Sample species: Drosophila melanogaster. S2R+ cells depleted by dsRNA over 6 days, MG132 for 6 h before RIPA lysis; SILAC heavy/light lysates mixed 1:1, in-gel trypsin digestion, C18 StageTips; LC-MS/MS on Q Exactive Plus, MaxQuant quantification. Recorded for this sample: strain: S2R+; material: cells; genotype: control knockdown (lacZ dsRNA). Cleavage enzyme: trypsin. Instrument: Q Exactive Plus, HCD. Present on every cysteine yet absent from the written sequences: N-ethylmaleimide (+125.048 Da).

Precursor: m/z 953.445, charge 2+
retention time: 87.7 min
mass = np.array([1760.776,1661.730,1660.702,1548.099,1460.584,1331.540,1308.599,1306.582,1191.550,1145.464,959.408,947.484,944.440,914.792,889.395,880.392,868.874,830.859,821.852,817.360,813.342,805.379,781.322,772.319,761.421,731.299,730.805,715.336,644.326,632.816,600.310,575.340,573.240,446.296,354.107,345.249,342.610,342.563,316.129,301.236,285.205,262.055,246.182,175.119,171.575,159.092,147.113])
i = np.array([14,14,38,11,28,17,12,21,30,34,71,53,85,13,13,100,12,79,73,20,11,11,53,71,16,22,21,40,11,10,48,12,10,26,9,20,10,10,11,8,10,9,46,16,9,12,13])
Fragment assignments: 147.11: y1 +K | 246.18: y2 +V | 345.25: y3 +V | 446.30: y4 +T | 575.34: y5 +E | 761.42: y6 +W | 947.48: y8 +GE | 1191.55: y10 +ED | 1306.58: y11 +D | 889.40: y15^2+ | 285.21: b2 +KR | 600.31: b5 +AED | 715.34: b6 +D | 959.41: b8 +ED | 1145.46: b10 +GE | 573.24: b10^2+ | 1331.54: b11 +W | 1460.58: b12 +E | 730.81: b12^2+ | 781.32: b13^2+ +T | 1660.70: b14 +V | 830.86: b14^2+ | 880.39: b15^2+ +V | 1760.78: y15-17 | 772.32: b13-18^2+ | 821.85: b14-18^2+ | 944.44: precursor-18^2+ | 316.13: int. EW | 159.09: imm(W)
Assignment: KRAEDDEDGEWETVVK
Chance of being right: 0.99
Alternative assignments: nothing close
PTMs: none | Formula: C80H124N22O32 | Matched intensity: 83% | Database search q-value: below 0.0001 | Source protein: Eukaryotic translation initiation factor 3 subunit C (eIF3c, A1ZAX1) | Location: 272-287 | Precursor neutral mass: 1904.875 Da | Order not shown by the fragments: A3-D5, E7-D8, G9-E10